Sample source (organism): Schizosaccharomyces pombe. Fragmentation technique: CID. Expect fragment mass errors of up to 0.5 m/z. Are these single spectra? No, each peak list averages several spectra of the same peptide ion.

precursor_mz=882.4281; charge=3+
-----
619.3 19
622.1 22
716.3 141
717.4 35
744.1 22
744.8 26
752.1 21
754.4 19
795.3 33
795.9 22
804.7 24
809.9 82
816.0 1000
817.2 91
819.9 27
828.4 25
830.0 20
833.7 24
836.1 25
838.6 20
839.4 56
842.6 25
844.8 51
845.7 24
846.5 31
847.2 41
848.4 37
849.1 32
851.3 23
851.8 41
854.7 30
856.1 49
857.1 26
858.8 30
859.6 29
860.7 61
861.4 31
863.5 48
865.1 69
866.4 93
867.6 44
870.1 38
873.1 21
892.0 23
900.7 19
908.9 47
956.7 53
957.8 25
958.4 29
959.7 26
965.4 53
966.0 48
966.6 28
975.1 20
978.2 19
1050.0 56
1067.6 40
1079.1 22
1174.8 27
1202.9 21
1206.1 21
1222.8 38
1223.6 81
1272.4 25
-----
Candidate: LSPSQAM[Oxidation]VIISHYEDELPAC[Carbamidomethyl]VNR
How sure: 0.98
Intensity explained: 38%; Cleavages seen: 3 of 22; Protein match: Uncharacterized ABC transporter ATP-binding protein C323.04 (SPAC323.04, Q9UT95); Taxon: Schizosaccharomyces pombe; Stretches of unproven order: L1-S2, P3-L17, A19-R23
Peak identities: {"816.0": "y21+++", "716.3": "y6", "809.9": "y21-H2O+++", "717.4": "y6 13C", "619.3": "y5"}